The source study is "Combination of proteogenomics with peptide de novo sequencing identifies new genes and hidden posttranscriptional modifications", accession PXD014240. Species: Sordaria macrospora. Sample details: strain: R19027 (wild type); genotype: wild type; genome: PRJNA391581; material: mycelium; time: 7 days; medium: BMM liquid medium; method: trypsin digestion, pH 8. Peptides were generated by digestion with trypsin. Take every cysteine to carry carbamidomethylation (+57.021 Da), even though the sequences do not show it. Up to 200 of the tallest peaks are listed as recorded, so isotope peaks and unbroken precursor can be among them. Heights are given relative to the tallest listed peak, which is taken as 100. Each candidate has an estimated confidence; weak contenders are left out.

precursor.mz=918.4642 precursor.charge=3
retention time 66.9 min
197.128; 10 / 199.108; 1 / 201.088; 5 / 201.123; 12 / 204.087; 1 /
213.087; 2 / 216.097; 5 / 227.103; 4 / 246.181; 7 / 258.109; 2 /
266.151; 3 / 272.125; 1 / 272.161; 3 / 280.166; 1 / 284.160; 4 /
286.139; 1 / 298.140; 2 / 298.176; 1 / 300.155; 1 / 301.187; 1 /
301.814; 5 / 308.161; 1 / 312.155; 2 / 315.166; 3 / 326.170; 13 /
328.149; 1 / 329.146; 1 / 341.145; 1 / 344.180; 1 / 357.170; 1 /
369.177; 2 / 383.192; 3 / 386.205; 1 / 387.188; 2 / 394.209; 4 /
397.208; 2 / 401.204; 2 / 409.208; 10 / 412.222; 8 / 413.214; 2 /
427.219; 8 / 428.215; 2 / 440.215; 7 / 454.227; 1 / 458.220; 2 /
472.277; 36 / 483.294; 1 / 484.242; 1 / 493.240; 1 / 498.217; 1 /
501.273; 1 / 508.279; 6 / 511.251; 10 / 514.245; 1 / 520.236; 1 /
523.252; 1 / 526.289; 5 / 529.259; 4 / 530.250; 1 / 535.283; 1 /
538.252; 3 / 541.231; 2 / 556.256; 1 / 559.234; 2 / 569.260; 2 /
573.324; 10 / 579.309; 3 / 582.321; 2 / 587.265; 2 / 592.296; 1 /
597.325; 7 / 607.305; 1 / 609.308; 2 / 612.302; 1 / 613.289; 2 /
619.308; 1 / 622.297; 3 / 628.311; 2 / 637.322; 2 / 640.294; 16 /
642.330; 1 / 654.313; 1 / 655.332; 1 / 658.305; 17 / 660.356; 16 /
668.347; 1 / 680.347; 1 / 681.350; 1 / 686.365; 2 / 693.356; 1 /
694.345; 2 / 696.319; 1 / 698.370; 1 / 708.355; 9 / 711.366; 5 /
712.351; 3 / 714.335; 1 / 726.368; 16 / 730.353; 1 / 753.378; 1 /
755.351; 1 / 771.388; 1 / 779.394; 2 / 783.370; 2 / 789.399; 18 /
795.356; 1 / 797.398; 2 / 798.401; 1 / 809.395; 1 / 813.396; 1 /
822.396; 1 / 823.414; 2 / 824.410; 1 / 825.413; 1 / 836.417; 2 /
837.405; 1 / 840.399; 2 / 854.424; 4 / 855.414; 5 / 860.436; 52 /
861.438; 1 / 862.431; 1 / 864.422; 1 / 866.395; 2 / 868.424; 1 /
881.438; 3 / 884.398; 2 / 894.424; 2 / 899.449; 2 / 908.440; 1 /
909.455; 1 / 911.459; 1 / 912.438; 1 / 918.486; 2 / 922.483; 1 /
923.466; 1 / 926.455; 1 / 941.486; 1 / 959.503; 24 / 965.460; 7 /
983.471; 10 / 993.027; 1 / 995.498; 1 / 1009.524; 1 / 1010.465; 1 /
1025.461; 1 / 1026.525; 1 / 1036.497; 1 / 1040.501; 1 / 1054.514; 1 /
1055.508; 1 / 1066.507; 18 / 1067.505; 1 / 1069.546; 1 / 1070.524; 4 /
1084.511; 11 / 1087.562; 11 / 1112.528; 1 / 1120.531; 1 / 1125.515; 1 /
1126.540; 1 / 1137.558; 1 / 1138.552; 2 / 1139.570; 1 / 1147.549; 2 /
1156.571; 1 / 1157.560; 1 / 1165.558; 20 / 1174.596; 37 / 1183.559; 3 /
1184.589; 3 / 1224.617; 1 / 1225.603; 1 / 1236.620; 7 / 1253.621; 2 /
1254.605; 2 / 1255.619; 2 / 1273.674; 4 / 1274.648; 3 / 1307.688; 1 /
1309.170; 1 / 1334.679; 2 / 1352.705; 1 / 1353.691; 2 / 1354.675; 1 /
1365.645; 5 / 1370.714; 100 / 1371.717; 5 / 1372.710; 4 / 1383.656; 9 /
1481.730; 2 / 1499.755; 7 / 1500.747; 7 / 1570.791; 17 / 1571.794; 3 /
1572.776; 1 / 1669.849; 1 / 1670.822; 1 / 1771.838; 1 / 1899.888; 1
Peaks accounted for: 1370.714 = y(13) | 860.436 = y(8) | 1174.596 = y(11) | 472.277 = y(4) | 959.503 = y(9) | 1066.507 = b(11)-H2O | 789.399 = y(7) | 658.305 = b(7) | 1570.791 = y(15) | 660.356 = y(6) | 640.294 = b(7)-H2O | 326.170 = int EPV | 201.123 = b(2) | 1084.511 = b(11) | 1087.562 = y(10) | 983.471 = b(10) | 511.251 = b(6)-H2O | 573.324 = y(5) | 197.128 = int PV | 1383.656 = b(14) | 427.219 = int PVET | 412.222 = int PVSQ | 597.325 = int PVETVA | 1499.755 = y(14) | 1500.747 = y(14) 13C | 440.215 = b(5)-H2O | 965.460 = b(10)-H2O | 1236.620 = b(13)-H2O | 246.181 = y(2) | 201.088 = int AE | 1371.717 = y(13) 13C | 216.097 = int SQ | 1365.645 = b(14)-H2O | 526.289 = int PVETV | 1372.710 = y(13) 13C2 | 529.259 = b(6) | 227.103 = int EP | 854.424 = b(9) | 284.160 = int PVS | 1273.674 = y(12) | 315.166 = int VSQ | 1571.794 = y(15) 13C | 266.151 = int PVS-H2O | 272.161 = b(3) | 582.321 = int PVSQVA | 387.188 = b(4) | 458.220 = b(5) | 836.417 = b(9)-H2O | 1353.691 = y(13)-NH3 | 401.204 = int ETVA | 258.109 = int ADA | 369.177 = b(4)-H2O | 397.208 = int AEPV | 298.140 = int AEP | 428.215 = int QVAE | 1352.705 = y(13)-H2O | 771.388 = y(7)-H2O | 199.108 = int TP | 272.125 = int AAE | 861.438 = y(8) 13C | 1156.571 = y(11)-H2O | 1139.570 = y(22)-H2O++ | 1069.546 = y(10)-H2O | 328.149 = int TPE | 755.351 = b(8) | 1157.560 = y(11)-NH3 | 300.155 = int VAE | 1067.505 = b(11)-H2O 13C | 286.139 = int VAD | 941.486 = y(9)-H2O | 535.283 = y(10)-H2O++ | 1669.849 = y(16) | 308.161 = int EPV-H2O | 386.205 = int SQVA | 329.146 = int ADAA
Top candidate: TVADAAEPVETVAEPVSQVAESTPEVK (99%)
Formula: C118H193N29O46
Calculated mass: 2752.3654 Da
Share of listed intensity explained: 72%
Backbone bonds with an ion: 23 of 26
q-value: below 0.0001
Protein: Uncharacterized protein (SMACR_03978, A0A8S9A0S3)
Position in protein: 820-846
Taxon: Sordaria macrospora
Precursor neutral mass: 2752.371 Da
Residues the ladder does not order: T1-V2, P24-E25, V26-K27